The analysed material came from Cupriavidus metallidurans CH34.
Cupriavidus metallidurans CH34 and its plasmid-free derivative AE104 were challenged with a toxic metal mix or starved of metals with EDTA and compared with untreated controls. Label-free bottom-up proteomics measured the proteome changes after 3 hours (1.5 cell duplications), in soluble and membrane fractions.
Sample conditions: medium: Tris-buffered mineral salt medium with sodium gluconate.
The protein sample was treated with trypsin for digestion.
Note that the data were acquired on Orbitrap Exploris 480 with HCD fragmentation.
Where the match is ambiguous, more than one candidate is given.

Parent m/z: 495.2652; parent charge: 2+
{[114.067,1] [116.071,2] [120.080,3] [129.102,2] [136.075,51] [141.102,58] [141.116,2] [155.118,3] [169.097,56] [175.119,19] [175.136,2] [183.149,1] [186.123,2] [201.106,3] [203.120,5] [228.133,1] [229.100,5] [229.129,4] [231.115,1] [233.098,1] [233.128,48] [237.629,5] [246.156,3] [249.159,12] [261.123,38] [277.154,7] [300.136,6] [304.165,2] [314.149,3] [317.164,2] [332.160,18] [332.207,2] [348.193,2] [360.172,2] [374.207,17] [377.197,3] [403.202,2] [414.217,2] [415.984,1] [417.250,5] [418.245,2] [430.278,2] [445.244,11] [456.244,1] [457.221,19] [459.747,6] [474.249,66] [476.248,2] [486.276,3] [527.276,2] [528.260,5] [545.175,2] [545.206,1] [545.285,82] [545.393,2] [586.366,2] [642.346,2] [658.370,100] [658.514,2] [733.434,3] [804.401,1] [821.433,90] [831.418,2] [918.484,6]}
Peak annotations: imm(Y) at 136.075; a2 at 141.102; b2 at 169.097; y1 at 175.119; internal PM-CO at 201.106; internal PM at 229.100; y2-NH3 at 229.129; internal PY-CO at 233.128; y4 2+ at 237.629; y2 at 246.156; internal YL-CO at 249.159; internal PY at 261.123; internal YL at 277.154; internal APM at 300.136; a3 at 304.165; b3-H2O at 314.149; b3 at 332.160; internal YLA at 348.193; y3-NH3 at 360.172; internal PYL at 374.207; y3 at 377.197; a4 at 417.250; b4 at 445.244; y4-NH3 at 457.221; y8 2+ at 459.747; y4 at 474.249; y5-NH3 at 528.260; y5 at 545.285; y6 at 658.370; y7-NH3 at 804.401; y7 at 821.433; y8 at 918.484
Assignment: APYLAPMAR, probability 99%
Error: -0.6 ppm; Backbone bonds with an ion: 8 of 8; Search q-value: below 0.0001; Precursor neutral mass: 988.516 Da